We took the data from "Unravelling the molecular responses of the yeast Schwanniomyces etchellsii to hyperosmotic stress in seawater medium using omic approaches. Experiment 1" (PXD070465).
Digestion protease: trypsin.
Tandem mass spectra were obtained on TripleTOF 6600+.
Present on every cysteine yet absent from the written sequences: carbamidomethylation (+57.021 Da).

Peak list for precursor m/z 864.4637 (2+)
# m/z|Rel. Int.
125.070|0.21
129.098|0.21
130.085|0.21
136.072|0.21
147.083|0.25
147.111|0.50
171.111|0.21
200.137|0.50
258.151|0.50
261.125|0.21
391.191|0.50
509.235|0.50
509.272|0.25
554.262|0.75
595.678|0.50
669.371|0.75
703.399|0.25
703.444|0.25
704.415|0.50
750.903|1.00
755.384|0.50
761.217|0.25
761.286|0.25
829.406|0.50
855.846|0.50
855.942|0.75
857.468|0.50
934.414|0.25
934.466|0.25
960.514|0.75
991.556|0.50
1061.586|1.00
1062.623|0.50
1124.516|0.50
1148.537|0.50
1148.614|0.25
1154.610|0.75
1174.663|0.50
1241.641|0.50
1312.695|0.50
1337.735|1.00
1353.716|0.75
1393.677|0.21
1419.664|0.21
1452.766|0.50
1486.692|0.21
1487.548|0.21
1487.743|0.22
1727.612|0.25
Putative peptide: NIYYITGESIKAVEK (moderate) / NIYYITGESLKAVEK (very low)
These differ only by I and L, which have the same mass.
Annotation for the leading candidate:
y(1)	147.111
y(10)	1061.586
y(11)	1174.663
y(12)	1337.735
y(12)++	669.371
y(13)++	750.903
b(3)	391.191
b(4)	554.262
b(12)	1353.716
b(13)	1452.766
y(1)-NH3	130.085
a(2)	200.137
precursor-NH3++	855.942